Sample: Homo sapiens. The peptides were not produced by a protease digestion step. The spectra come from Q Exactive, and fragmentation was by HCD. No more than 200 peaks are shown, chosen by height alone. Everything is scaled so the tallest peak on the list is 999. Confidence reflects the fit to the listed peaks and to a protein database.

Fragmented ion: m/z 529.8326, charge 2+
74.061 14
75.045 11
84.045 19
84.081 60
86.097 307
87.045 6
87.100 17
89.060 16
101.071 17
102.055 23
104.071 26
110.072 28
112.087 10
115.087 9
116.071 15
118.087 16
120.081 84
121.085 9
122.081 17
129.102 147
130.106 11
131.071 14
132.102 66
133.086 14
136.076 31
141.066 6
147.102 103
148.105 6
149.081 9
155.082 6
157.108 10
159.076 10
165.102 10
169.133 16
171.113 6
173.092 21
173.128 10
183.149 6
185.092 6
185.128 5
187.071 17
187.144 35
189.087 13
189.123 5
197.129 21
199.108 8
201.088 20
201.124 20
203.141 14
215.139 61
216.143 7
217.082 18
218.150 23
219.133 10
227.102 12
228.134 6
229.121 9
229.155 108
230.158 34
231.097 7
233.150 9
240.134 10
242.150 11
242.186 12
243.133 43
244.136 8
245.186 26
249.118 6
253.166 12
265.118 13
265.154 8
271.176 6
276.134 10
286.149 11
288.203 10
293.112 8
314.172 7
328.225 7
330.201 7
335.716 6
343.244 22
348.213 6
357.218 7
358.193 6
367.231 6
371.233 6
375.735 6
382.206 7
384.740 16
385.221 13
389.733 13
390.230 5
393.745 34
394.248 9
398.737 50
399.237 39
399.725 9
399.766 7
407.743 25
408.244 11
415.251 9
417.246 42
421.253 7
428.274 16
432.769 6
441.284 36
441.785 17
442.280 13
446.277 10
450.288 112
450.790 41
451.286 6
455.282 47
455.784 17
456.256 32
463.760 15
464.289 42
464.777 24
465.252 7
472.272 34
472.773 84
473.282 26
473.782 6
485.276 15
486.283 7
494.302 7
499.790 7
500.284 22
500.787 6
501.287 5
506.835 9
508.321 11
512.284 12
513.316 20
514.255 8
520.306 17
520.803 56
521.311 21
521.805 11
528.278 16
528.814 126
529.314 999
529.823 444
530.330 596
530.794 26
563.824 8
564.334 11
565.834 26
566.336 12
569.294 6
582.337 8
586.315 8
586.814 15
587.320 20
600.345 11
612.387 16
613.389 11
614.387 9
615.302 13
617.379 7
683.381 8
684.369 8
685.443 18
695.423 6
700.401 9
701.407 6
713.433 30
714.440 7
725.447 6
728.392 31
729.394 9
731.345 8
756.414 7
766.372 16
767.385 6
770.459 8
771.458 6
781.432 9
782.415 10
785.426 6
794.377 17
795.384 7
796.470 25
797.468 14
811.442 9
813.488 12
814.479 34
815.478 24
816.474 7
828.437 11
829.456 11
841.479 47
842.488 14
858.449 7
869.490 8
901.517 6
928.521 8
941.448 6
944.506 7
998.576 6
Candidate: REVKSITII (confidence 99%)
PTMs: none | Elemental formula: C47H87N13O14 | Calculated monoisotopic mass: 1057.6495 Da | Matched intensity: 17% | Source protein: Apoptosis-inducing factor 1, mitochondrial (AIFM1, O95831) | Location: 298-306 | Species: Homo sapiens | Neutral mass: 1057.651 Da
Peak labels: [(74.061, "imm(T)"), (84.045, "imm(E-H2O)"), (84.081, "imm(K-NH3)"), (86.097, "imm(L/I)"), (87.100, "imm(L/I) 13C"), (102.055, "imm(E)"), (112.087, "imm(R-NH3)"), (132.102, "y1"), (245.186, "y2"), (286.149, "b2"), (328.225, "y3-H2O"), (348.213, "b6-H2O 2+"), (357.218, "b6 2+"), (385.221, "b3"), (398.737, "b7-H2O 2+"), (399.237, "b7-H2O 2+ 13C"), (407.743, "b7 2+"), (408.244, "b7 2+ 13C"), (455.282, "b8-H2O 2+"), (455.784, "b8-H2O 2+ 13C"), (464.289, "b8 2+"), (513.316, "b4"), (521.311, "prec-NH3 2+"), (582.337, "b5-H2O"), (600.345, "b5"), (695.423, "b6-H2O"), (713.433, "b6"), (714.440, "b6 13C"), (796.470, "b7-H2O"), (797.468, "b7-H2O 13C"), (814.479, "b7"), (815.478, "b7 13C"), (816.474, "b7 13C2")]